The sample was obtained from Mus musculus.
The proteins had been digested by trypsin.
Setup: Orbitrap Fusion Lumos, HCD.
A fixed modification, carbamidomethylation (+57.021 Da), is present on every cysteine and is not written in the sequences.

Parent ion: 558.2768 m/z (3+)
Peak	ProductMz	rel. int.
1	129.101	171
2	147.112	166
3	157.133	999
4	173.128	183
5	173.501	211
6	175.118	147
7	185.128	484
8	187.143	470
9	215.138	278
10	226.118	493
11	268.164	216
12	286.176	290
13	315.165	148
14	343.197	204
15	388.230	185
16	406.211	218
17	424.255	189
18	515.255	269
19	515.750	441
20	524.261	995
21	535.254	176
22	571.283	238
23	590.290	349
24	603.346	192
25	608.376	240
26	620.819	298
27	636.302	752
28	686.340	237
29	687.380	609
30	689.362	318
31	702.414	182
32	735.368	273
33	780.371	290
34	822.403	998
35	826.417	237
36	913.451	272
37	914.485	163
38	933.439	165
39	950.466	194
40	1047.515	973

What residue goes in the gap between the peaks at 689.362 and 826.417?
The spacing of 137.055 matches histidine (H), whose residue mass is 137.059.

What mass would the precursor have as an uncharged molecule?
It comes to 1671.809 Da, via (m/z − 1.00728) × 3.

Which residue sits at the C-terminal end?
Arginine, written R.

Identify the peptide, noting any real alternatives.
1. LGMMVDLSHVSDAAAR (99%)

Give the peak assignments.
175.118: y1 +R
388.230: y4 +AAA
590.290: y6 +SD
689.362: y7 +V
826.417: y8 +H
913.451: y9 +S
571.283: y11 2+ +DL
620.819: y12 2+ +V
686.340: y13 2+ +M
780.371: y15 2+ +GM
Probable second peptide in the scan: AITIAGVPQSVTECVK (3+), giving y1 147.112, b2 185.128, b3 286.176, y3 406.211, y4 535.254, y5 636.302, y6 735.368, y7 822.403, y8 950.466, y9 1047.515